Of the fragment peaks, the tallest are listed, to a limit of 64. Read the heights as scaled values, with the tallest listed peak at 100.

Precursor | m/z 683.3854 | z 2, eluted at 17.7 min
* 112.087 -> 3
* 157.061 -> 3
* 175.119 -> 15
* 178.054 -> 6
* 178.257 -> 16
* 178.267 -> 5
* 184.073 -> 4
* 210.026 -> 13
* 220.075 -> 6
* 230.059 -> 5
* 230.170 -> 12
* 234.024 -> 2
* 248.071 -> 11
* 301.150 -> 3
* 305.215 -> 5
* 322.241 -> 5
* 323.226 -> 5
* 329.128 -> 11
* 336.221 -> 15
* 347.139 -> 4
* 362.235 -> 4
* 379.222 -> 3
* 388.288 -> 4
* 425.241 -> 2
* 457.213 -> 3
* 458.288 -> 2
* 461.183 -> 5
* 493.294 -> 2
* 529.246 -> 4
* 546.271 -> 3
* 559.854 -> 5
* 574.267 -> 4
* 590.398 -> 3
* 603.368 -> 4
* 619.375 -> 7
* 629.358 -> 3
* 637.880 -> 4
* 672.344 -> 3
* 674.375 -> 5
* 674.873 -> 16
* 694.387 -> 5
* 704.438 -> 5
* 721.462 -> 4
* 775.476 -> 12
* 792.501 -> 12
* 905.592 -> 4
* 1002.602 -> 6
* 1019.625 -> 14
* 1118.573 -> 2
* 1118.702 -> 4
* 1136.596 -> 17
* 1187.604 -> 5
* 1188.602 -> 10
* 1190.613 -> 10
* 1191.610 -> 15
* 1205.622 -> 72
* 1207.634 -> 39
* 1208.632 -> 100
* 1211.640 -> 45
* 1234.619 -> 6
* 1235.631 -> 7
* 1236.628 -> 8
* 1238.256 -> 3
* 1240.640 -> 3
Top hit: C[Carbamidomethyl]SVNLANK[TMTpro]R
Match probability: 99%
Elemental formula: C50[13C]7H101N17[15N]2O17S
Monoisotopic mass: 1364.7519 Da
Error: +3.2 ppm
Share of listed intensity explained: 26%
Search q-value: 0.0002
From protein: Four and a half LIM domains protein 1 (Fhl1, P97447)
Fragment ions: 674.87 [parent-NH3++]; 175.12 [y1]; 1019.63 [y6]; 775.48 [y4-NH3]; 792.50 [y4]; 248.07 [b2]; 329.13 [b3-H2O]; 220.08 [a2]; 1002.60 [y6-NH3]; 461.18 [b4]; 704.44 [y3-NH3]; 674.38 [parent-H2O++]; 230.06 [b2-H2O]; 305.22 [intact tag]; 559.85 [y7++]; 603.37 [y8++]; 721.46 [y3]; 1118.70 [y7]; 347.14 [b3]; 905.59 [y5]; 574.27 [b5]; 546.27 [a5]; 301.15 [internal SVN]; 590.40 [y2-NH3]; 112.09 [imm(R-NH3)]

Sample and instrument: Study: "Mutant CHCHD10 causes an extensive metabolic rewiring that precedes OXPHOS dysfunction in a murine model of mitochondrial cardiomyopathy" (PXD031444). Species sampled: Mus musculus. Conditions of this sample: material: heart. Peptides were produced with trypsin as the protease. The mass spectrometer used was Orbitrap Fusion Lumos, with HCD as the fragmentation method.